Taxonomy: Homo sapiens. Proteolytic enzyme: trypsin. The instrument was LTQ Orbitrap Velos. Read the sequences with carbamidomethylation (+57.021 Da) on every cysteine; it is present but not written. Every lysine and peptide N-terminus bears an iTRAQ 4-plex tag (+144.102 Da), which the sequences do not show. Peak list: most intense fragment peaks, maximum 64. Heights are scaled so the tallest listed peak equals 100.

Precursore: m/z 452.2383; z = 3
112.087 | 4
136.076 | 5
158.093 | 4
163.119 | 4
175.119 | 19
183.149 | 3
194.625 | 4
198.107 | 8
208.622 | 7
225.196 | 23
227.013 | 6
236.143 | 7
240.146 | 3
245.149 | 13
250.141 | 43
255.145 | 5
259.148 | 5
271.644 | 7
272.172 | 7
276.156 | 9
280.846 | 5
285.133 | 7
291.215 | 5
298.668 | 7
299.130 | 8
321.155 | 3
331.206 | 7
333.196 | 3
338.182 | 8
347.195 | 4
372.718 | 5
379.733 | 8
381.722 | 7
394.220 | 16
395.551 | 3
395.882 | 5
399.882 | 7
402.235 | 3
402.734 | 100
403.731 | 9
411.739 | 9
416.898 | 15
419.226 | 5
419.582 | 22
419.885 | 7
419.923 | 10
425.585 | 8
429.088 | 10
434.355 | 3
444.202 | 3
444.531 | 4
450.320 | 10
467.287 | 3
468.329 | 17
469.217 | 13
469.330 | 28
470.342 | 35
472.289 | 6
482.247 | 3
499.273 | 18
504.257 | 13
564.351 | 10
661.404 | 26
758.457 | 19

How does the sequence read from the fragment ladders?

The precursor m/z of 452.2383 at charge 3+ translates to a neutral mass of 1353.693 Da.

Starting from water plus a proton (19.018), the y series reads from the C-terminus:
y1 175.119: +156.101 = R
y2 338.182: +163.063 = Y
y4 564.351: +226.169 = maybe L/I + L/I
y5 661.404: +97.053 = P
y6 758.457: +97.053 = P
Spacing between the final y ion and MH+: 596.24 = an open gap

Partial sequence: [596.24 Da]PP[226.169 Da]YR.

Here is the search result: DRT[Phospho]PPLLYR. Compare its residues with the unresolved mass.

[iTRAQ4plex]-DRT[Phospho] accounts for the 596.24 gap (calc. 596.244).
LL accounts for the 226.169 gap (calc. 226.168).
Peptide mass: 1353.693 Da (calculated).

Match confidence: 99%
Peak annotations: b3-H3PO4²⁺ (250.14), y5 (661.40), precursor-H3PO4³⁺ (419.58), y1 (175.12), y6 (758.46), b3-H3PO4 (499.27), precursor-H3PO4³⁺ isotope (419.92), y4 (564.35), b3²⁺ (299.13), y2 (338.18), y6²⁺ (379.73), b2²⁺ (208.62), b4-H3PO4²⁺ (298.67), y5²⁺ (331.21), immonium Y (136.08), immonium R-NH3 (112.09), y1-NH3 (158.09), b5-H3PO4²⁺ (347.20), y2-NH3 (321.16)